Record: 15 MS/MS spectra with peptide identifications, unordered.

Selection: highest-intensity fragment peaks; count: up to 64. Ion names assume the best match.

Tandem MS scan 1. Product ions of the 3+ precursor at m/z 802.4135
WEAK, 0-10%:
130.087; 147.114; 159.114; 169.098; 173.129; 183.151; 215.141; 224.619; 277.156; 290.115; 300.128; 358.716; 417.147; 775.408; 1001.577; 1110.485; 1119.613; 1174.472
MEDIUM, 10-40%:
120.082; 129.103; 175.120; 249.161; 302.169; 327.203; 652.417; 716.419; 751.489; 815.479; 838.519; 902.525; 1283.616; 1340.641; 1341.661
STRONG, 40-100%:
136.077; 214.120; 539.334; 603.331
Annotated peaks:
136.077	Imm-Y
175.120	y1
214.120	b2
302.169	y5 2+
327.203	b3
358.716	y6 2+
539.334	y5-CH4SO
603.331	y5
652.417	y6-CH4SO
716.419	y6
751.489	y7-CH4SO
815.479	y7
838.519	y8-CH4SO
902.525	y8
1001.577	y9-CH4SO
1283.616	b11
1340.641	b12
Peptide candidates:
#1 VNLIGEHIDYEGYSVLPM[Oxidation]AIR (prob. 90%)
Mass error: +3.7 ppm

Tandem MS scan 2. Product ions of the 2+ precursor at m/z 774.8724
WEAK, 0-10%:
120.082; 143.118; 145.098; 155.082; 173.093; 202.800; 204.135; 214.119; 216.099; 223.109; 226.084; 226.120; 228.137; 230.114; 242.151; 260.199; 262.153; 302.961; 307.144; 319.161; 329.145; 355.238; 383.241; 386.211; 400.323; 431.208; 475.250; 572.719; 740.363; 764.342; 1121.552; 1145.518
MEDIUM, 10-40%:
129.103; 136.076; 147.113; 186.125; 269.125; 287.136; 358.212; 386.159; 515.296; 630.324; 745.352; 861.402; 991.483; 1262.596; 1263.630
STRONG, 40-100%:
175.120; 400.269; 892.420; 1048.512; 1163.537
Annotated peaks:
120.082	Imm-F
145.098	a2
155.082	b2-H2O
173.093	b2
175.120	y1
186.125	int(NV-CO)
214.119	int(NV)
216.099	int(TN)
269.125	b3-H2O
287.136	b3
329.145	int(NVD)
383.241	y3-NH3
400.269	y3
515.296	y4
630.324	y5
745.352	y6
892.420	y7
991.483	y8
1048.512	y9
1145.518	y10-H2O
1163.537	y10
Peptide candidates:
#1 ATNVDGVFDDDPKR (prob. 99%)
Mass error: +5.6 ppm

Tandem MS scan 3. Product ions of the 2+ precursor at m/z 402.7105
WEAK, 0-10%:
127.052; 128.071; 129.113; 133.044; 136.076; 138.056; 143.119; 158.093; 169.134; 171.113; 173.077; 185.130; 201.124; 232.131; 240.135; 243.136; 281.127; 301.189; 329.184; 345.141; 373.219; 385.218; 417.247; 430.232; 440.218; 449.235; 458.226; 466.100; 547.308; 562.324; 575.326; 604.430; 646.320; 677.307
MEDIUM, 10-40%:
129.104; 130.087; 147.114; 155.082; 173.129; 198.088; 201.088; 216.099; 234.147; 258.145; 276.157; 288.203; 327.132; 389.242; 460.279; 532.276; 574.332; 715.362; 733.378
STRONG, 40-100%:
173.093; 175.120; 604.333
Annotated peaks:
129.104	y1-H2O
130.087	y1-NH3
147.114	y1
173.093	a2
185.130	int(AL)
198.088	int(GSA-H2O)
201.088	b2
216.099	int(GSA)
243.136	int(LE)
258.145	y2-H2O
276.157	y2
327.132	b4-H2O
329.184	int(GSAL)
345.141	b4
389.242	y3
460.279	y4
547.308	y5
604.333	y6
715.362	y7-H2O
733.378	y7
Peptide candidates:
#1 AEGSALEK (prob. 99%)
Mass error: +4.9 ppm

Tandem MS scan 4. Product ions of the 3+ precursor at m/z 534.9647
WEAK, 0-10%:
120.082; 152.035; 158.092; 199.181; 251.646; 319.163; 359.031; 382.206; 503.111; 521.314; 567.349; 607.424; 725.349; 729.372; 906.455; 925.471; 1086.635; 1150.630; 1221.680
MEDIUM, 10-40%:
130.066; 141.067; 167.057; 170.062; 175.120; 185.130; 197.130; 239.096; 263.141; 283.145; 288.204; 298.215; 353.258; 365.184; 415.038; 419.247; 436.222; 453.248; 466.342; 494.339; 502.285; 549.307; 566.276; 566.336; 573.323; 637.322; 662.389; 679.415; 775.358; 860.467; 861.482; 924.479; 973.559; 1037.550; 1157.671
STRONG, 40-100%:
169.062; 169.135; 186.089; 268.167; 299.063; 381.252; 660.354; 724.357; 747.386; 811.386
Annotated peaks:
158.092	a2
169.062	b2-NH3
175.120	y1
186.089	b2
268.167	int(PVA)
283.145	b3
288.204	y2
298.215	int(ALL)
319.163	y5 2+
365.184	b4-NH3
381.252	int(PVAL)
382.206	b4
419.247	y3
436.222	b5-NH3
453.248	b5
494.339	int(PVALL)
502.285	y4-CH4SO
549.307	b6-NH3
566.276	y4
566.336	b6
573.323	y5-CH4SO
607.424	int(PVALLL)
637.322	y5
660.354	y6-CH4SO
662.389	b7-NH3
679.415	b7
724.357	y6
747.386	y7-CH4SO
811.386	y7
860.467	y8-CH4SO
906.455	y8-H2O
924.479	y8
973.559	y9-CH4SO
1037.550	y9
1086.635	y10-CH4SO
1150.630	y10
1157.671	y11-CH4SO
1221.680	y11
Peptide candidates:
#1 ANPVALLLSSAM[Oxidation]MLR (prob. 98%)
Mass error: +5.6 ppm

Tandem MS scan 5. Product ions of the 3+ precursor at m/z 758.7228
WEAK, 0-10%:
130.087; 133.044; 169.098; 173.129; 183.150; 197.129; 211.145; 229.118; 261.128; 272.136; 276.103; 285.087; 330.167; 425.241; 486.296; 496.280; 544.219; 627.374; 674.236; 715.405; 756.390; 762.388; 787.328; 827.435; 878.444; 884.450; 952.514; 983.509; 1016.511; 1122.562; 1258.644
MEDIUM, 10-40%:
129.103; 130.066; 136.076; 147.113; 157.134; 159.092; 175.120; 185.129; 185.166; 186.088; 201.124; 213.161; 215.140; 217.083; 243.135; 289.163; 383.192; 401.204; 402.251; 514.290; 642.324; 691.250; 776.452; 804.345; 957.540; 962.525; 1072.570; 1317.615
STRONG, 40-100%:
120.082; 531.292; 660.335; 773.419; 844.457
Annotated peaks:
157.134	a2
159.092	Imm-W
175.120	y1
185.129	b2
201.124	int(DI-CO)
215.140	int(EI-CO)
217.083	int(SE)
229.118	int(DI)
243.135	int(EI)
261.128	int(LM[Oxidation])
272.136	y2-NH3
276.103	int(M[Oxidation]Q)
289.163	y2
330.167	int(SEI)
383.192	b4-H2O
401.204	b4
402.251	y3
486.296	a5
496.280	b5-H2O
514.290	b5
531.292	y4
544.219	int(QNWD)
627.374	b6
642.324	y5-H2O
660.335	y5
773.419	y6
827.435	y7-NH3
844.457	y7
952.514	b9-CH4SO
957.540	y8
1016.511	b9
1072.570	y9
1258.644	y10
1317.615	b11
Peptide candidates:
#1 LASEILM[Oxidation]QNWDIALEELNR (prob. 99%)
Mass error: +4.6 ppm

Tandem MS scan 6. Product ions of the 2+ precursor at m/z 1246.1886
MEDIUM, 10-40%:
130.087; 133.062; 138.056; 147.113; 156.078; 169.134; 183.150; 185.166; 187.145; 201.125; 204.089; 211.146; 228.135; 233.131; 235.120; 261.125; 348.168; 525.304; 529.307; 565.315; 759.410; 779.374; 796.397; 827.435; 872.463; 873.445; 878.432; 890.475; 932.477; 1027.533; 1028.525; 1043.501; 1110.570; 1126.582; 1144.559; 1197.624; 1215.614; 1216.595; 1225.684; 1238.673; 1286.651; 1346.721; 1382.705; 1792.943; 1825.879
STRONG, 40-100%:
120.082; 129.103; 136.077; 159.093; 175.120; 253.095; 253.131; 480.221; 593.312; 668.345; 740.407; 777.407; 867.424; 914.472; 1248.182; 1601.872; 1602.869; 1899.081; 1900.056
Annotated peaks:
129.103	y1-H2O
130.087	y1-NH3
136.077	Imm-Y
147.113	y1
253.095	b2
348.168	b3-H2O
480.221	b4
565.315	a5
593.312	b5
796.397	y8
867.424	y9
872.463	b8-H2O
873.445	b8-NH3
890.475	b8
1601.872	y16
1602.869	y16 isotope
1899.081	y19
Peptide candidates:
#1 HDLNLPSLPIIQVAIASGGGYIDK (prob. 90%)
Mass error: +5.8 ppm

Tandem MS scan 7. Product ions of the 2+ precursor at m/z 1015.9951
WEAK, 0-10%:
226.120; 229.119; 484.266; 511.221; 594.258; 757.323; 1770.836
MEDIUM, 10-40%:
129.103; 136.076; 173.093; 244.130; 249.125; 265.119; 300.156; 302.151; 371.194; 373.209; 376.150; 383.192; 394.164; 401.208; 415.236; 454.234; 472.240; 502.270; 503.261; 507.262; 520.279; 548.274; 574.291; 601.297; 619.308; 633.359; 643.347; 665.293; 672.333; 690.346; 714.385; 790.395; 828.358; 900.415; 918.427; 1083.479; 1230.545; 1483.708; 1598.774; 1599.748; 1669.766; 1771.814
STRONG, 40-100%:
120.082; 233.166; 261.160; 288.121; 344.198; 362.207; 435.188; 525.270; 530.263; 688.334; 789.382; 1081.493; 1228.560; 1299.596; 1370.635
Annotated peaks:
120.082	Imm-F
129.103	y1-H2O
136.076	Imm-Y
173.093	int(TA)
229.119	int(DI)
233.166	a2
244.130	y2-NH3
249.125	int(FT)
261.160	b2
265.119	int(TY)
288.121	int(TAD)
300.156	int(ADI)
344.198	b3-H2O
362.207	b3
371.194	int(ADIA)
376.150	int(YET-H2O)
394.164	int(YET)
401.208	int(TADI)
415.236	b4-H2O
435.188	int(FTAD)
507.262	y4-H2O
511.221	int(AFYE)
520.279	a5
525.270	y4
530.263	b5-H2O
548.274	b5
643.347	b6-H2O
688.334	y5
714.385	b7-H2O
789.382	y6
900.415	y7-H2O
918.427	y7
1081.493	y8
1228.560	y9
1299.596	y10
1370.635	y11
1483.708	y12
1770.836	b15
Peptide candidates:
#1 LFTADIAAFYETYYTNK (prob. 98%)
Mass error: +4.1 ppm

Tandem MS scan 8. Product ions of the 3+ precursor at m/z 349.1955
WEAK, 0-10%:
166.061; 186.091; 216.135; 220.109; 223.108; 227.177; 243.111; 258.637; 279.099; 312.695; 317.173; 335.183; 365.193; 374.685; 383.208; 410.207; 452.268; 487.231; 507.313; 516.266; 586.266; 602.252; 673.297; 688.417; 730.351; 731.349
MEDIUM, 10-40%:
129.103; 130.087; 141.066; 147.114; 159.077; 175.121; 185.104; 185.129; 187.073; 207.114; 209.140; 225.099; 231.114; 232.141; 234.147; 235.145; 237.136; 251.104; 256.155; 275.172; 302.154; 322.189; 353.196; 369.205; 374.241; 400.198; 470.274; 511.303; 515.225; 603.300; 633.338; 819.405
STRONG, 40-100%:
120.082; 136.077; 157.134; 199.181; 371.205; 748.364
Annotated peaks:
129.103	y1-H2O
130.087	y1-NH3
136.077	Imm-Y
147.114	y1
157.134	int(LA-CO)
159.077	int(AD-CO)
185.129	int(LA)
187.073	int(AD)
199.181	a2
209.140	int(VH-CO)
216.135	y2-H2O
225.099	int(HS)
227.177	b2
234.147	y2
237.136	int(VH)
251.104	int(DY-CO)
279.099	int(DY)
317.173	y5 2+
353.196	y3-H2O
371.205	y3
374.685	y6 2+
400.198	int(YVH)
410.207	y7 2+
452.268	y4-H2O
470.274	y4
487.231	int(YVHS)
515.225	int(DYVH)
633.338	y5
730.351	y6-H2O
731.349	y6-NH3
748.364	y6
819.405	y7
Peptide candidates:
#1 LLADYVHSK (prob. 99%)
Mass error: +4.1 ppm

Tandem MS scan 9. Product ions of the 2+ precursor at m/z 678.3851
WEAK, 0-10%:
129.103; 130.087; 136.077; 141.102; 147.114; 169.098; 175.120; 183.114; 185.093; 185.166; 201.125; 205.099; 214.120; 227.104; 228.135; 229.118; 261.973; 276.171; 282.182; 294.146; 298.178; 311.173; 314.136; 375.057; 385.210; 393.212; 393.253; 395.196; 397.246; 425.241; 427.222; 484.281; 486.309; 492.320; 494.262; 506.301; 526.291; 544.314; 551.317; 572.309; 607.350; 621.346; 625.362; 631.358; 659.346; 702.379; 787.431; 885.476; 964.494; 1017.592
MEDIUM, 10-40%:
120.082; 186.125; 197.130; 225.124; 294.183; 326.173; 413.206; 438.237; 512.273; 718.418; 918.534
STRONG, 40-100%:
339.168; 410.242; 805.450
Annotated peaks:
120.082	Imm-F
129.103	y1-H2O
130.087	y1-NH3
147.114	y1
183.114	int(IS-H2O)
185.093	int(SP)
186.125	int(NV-CO)
197.130	a2
201.125	int(IS)
214.120	int(NV)
225.124	b2
227.104	int(PE)
228.135	int(LN)
229.118	int(EV)
276.171	y2-H2O
294.183	y2
298.178	int(ISP)
311.173	a3
314.136	int(SPE)
326.173	int(PEV)
339.168	b3
393.253	y3
397.246	int(VISP)
410.242	a4
413.206	int(SPEV)
425.241	int(PEVV)
427.222	int(ISPE)
438.237	b4
492.320	y4
551.317	b5
572.309	int(PEVVF)
718.418	y6
805.450	y7
918.534	y8
Peptide candidates:
#1 [Gln->pyro-Glu]-QLNVISPEVVFK (prob. 99%)
Mass error: +4.4 ppm

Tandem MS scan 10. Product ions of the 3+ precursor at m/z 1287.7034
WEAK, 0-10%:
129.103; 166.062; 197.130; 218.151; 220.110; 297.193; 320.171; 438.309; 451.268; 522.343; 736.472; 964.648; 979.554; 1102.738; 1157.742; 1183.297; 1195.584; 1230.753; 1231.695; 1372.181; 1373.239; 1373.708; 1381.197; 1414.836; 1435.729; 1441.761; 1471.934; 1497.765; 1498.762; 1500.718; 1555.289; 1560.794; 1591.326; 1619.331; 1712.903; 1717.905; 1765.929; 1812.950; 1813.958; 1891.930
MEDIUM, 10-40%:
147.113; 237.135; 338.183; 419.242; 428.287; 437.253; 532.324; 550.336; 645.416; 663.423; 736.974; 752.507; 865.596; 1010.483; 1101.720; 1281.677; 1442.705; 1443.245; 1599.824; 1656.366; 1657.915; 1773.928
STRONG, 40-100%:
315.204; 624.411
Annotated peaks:
129.103	y1-H2O
147.113	y1
197.130	int(PV)
218.151	y2
237.135	b2
297.193	y3-H2O
315.204	y3
320.171	b3-H2O
338.183	b3
419.242	b4-H2O
428.287	y4
437.253	b4
438.309	int(VIKP)
451.268	int(HTVL)
522.343	a5
532.324	b5-H2O
550.336	b5
624.411	y6
645.416	b6-H2O
663.423	b6
736.472	y13 2+
736.974	y13 2+ isotope
752.507	y7
865.596	y8
964.648	y9
979.554	b9
1010.483	b18 2+
1101.720	y10
1195.584	b22 2+
1230.753	y11
1281.677	precursor-H2O 3+
1372.181	b25-NH3 2+
1373.239	y25 2+
1441.761	y26 2+
1471.934	y13
1498.762	b27 2+
1555.289	b28 2+
1560.794	b14
1591.326	y29-NH3 2+
1599.824	y29 2+
1619.331	b29 2+
1656.366	y30 2+
1712.903	y31 2+
1773.928	b32 2+
1812.950	y33 2+
1813.958	b33-NH3 2+
Peptide candidates:
#1 VHTVLISTQHDETVTNDEIAADLKEHVIKPVIPAK (prob. 99%)
Mass error: +5.2 ppm

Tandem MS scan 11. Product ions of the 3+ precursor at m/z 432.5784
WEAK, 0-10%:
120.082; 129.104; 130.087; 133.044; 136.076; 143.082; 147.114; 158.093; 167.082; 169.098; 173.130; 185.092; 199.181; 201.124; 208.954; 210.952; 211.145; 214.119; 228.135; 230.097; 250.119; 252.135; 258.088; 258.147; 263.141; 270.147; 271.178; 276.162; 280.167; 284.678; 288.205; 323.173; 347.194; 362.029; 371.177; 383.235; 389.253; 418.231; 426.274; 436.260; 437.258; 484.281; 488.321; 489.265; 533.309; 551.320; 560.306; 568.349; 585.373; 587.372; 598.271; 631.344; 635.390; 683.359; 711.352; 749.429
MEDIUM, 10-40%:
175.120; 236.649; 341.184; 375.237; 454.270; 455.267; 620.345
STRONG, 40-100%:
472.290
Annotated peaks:
133.044	Imm-C(cam)
158.093	y1-NH3
167.082	int(PS-H2O)
169.098	int(PA)
173.130	int(SI-CO)
175.120	y1
185.092	int(PS)
201.124	int(SI)
211.145	b2
228.135	y4-NH3 2+
236.649	y4 2+
252.135	int(PAT-H2O)
270.147	int(PAT)
271.178	y2-NH3
284.678	y5-NH3 2+
288.205	y2
341.184	int(PATA)
371.177	int(PC[Carbamidomethyl]I)
375.237	y3
383.235	b4
426.274	a5
436.260	b5-H2O
454.270	b5
455.267	y4-NH3
472.290	y4
533.309	b6-H2O
551.320	b6
568.349	y5-NH3
585.373	y5
598.271	int(PATAPC[Carbamidomethyl])
683.359	a7
711.352	b7
Peptide candidates:
#1 IPATAPC[Carbamidomethyl]IPSIR (prob. 99%)
Mass error: +5.1 ppm

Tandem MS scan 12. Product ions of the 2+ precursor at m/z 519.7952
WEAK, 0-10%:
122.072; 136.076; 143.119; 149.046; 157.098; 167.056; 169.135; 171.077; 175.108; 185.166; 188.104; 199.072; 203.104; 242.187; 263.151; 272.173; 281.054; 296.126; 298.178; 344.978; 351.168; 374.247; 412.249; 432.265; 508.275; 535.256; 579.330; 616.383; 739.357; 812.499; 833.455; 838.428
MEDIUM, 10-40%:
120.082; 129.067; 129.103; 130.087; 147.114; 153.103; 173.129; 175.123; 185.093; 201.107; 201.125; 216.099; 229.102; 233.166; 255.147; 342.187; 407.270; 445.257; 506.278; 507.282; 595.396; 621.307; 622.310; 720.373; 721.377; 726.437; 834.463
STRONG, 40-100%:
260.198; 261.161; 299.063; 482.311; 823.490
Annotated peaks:
188.104	a2
199.072	b2-NH3
216.099	b2
255.147	y2-NH3
272.173	y2
296.126	b3-NH3
342.187	int(PML)
412.249	y7 2+
482.311	y4
595.396	y5
726.437	y6
823.490	y7
Peptide candidates:
#1 TNPMLPLPR (prob. 99%)
Mass error: +6.4 ppm

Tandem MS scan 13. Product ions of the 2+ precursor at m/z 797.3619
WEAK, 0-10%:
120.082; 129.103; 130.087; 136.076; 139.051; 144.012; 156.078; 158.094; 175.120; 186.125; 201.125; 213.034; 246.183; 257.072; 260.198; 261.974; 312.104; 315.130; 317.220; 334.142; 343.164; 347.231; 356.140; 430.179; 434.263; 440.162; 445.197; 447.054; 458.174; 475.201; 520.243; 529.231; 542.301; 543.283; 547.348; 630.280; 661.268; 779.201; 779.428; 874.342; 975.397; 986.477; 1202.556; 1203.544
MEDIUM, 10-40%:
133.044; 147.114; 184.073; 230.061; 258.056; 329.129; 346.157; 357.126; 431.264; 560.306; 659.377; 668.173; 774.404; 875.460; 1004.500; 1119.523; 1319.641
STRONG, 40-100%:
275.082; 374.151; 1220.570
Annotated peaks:
129.103	y1-H2O
130.087	y1-NH3
133.044	a1
147.114	y1
201.125	int(VT)
246.183	y2
257.072	b2-H2O
258.056	b2-NH3
275.082	b2
315.130	int(ENA)
317.220	y3
343.164	int(VEN)
346.157	a3
356.140	b3-H2O
357.126	b3-NH3
374.151	b3
431.264	y4
445.197	int(VTDE)
458.174	b4-NH3
475.201	b4
542.301	y5-H2O
543.283	y5-NH3
560.306	y5
659.377	y6
774.404	y7
875.460	y8
986.477	y9-H2O
1004.500	y9
1119.523	y10
1202.556	y11-H2O
1203.544	y11-NH3
1220.570	y11
1319.641	y12
Peptide candidates:
#1 C[Carbamidomethyl]NVTDETDVENAVK (prob. 99%)
Mass error: +6.5 ppm

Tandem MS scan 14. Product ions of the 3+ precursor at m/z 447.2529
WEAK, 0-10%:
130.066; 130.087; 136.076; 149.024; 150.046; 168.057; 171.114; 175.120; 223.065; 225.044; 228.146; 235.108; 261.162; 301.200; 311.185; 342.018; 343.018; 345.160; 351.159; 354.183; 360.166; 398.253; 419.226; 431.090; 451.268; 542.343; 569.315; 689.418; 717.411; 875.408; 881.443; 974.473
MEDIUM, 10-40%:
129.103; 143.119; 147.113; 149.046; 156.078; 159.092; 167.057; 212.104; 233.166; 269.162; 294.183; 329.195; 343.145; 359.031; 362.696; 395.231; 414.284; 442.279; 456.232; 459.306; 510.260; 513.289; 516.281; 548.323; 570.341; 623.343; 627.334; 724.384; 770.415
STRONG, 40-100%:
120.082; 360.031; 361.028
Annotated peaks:
120.082	Imm-F
129.103	y1-H2O
130.087	y1-NH3
147.113	y1
228.146	b2
294.183	y2
301.200	a3
311.185	b3-H2O
329.195	b3
395.231	y3
414.284	a4
442.279	b4
510.260	y4
542.343	a5
570.341	b5
623.343	y5
689.418	a6
717.411	b6
770.415	y6
881.443	y7-NH3
Peptide candidates:
#1 RATLQFLDTFK (prob. 99%)
Mass error: +5.4 ppm

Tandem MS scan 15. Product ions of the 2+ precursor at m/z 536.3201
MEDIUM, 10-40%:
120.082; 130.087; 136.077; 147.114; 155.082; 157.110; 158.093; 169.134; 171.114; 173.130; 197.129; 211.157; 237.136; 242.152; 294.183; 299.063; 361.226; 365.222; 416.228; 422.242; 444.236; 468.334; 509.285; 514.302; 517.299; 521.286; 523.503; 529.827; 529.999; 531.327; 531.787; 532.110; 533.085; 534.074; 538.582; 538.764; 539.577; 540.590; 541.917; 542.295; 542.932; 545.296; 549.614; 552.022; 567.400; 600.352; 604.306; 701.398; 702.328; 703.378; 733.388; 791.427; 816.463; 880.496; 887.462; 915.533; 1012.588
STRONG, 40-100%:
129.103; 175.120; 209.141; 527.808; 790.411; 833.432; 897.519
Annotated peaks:
157.110	y1-H2O
158.093	y1-NH3
175.120	y1
468.334	b4
527.808	precursor-NH3 2+
567.400	b5
604.306	y5
703.378	y6
816.463	y7
880.496	b8-NH3
897.519	b8
915.533	y8
Peptide candidates:
#1 RVLVVTNDR (prob. 99%)
Mass error: +5.6 ppm

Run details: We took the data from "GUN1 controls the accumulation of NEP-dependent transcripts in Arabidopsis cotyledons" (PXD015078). Sample: Arabidopsis thaliana. Proteolysis was carried out with trypsin. The experiment used Q Exactive as its mass spectrometer.